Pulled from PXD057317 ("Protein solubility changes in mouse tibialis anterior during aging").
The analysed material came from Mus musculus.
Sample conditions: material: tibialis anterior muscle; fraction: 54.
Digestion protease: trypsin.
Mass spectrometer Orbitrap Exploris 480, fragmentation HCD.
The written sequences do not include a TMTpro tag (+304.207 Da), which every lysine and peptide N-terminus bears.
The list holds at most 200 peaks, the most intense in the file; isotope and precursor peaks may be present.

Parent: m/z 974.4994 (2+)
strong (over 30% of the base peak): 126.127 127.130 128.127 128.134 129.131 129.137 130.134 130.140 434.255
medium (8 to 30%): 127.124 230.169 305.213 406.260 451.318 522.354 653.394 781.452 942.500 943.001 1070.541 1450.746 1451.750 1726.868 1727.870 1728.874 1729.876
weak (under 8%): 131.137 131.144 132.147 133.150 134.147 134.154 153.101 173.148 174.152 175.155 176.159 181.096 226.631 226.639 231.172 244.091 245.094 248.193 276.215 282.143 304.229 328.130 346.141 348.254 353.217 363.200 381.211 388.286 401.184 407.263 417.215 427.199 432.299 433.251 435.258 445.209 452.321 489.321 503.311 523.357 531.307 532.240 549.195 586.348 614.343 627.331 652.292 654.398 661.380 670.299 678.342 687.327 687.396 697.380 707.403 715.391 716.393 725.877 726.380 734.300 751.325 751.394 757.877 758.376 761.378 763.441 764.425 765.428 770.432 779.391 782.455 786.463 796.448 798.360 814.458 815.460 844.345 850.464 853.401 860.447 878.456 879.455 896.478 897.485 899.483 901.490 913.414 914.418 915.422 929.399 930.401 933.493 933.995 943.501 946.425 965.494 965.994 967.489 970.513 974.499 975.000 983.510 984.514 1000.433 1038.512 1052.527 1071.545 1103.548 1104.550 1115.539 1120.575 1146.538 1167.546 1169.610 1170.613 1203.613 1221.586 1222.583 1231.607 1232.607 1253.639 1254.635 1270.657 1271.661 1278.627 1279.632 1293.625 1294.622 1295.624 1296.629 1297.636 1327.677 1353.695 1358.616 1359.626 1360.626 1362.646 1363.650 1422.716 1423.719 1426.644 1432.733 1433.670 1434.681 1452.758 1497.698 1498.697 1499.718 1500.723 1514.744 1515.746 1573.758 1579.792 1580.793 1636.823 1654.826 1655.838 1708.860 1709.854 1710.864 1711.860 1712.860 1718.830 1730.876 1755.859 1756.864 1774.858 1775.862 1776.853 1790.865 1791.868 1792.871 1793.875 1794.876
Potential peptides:
1. EPM[Oxidation]TVSSDQMAK	99%
Molecular formula: C69[13C]14H140N16[15N]4O28S2; Organism: Mus musculus; Observed mass: 1946.984 Da
Fragment annotation:
y1: 451.318
y2: 522.354
y3: 653.394
y4: 781.452
y5: 896.478
y6: 983.510
y7: 1070.541
y8: 1169.610
y9: 1270.657
y11: 1514.744
y11²⁺: 757.877
b1: 434.255
b2: 531.307
b3: 678.342
b4: 779.391
b5: 878.456
b6: 965.494
b7: 1052.527
b8: 1167.546
b10: 1426.644
y4-H2O: 763.441
y4-NH3: 764.425
y9-NH3: 1253.639
y10-CH4SO: 1353.695
y11-CH4SO: 1450.746
y11-CH4SO²⁺: 725.877
b3-CH4SO: 614.343
b4-CH4SO: 715.391
b4-H2O: 761.378
b5-CH4SO: 814.458
b5-H2O: 860.447
b6-CH4SO: 901.490
b8-CH4SO: 1103.548
b9-CH4SO: 1231.607
b10-CH4SO: 1362.646
b11-CH4SO: 1433.670
a1: 406.260
a2: 503.311
a4: 751.394
a5: 850.464
p-CH4SO²⁺: 942.500
p²⁺: 974.499
internal-DQ: 244.091
internal-PM[Oxidation]: 245.094
internal-PM[Oxidation]T-H2O: 328.130
internal-PM[Oxidation]T: 346.141
internal-PM[Oxidation]TV: 445.209
internal-PM[Oxidation]TVS: 532.240
whole tag: 305.213
tag reporter: 126.127
tag reporter: 127.124
tag reporter: 127.130
tag reporter: 128.127
tag reporter: 128.134
tag reporter: 129.131
tag reporter: 129.137
tag reporter: 130.134
tag reporter: 130.140
tag reporter: 131.137
tag reporter: 131.144
tag reporter: 132.147
tag reporter: 133.150
tag reporter: 134.147
tag reporter: 134.154
a1+i: 407.263
b1+i: 435.258
y1+i: 452.321
y2+i: 523.357
y3+i: 654.398
b4-CH4SO+i: 716.393
y11-CH4SO²⁺+i: 726.380
y11²⁺+i: 758.376
y4-NH3+i: 765.428
y4+i: 782.455
b5-CH4SO+i: 815.460
b5+i: 879.455
y5+i: 897.485
p-CH4SO²⁺+i: 943.001
p-CH4SO²⁺+2i: 943.501
p²⁺+i: 975.000
y6+i: 984.514
y7+i: 1071.545
b8-CH4SO+i: 1104.550
y8+i: 1170.613
b9-CH4SO+i: 1232.607
y9-NH3+i: 1254.635
y9+i: 1271.661
b10-CH4SO+i: 1363.650
b11-CH4SO+i: 1434.681
y11-CH4SO+i: 1451.750
y11-CH4SO+2i: 1452.758
y11+i: 1515.746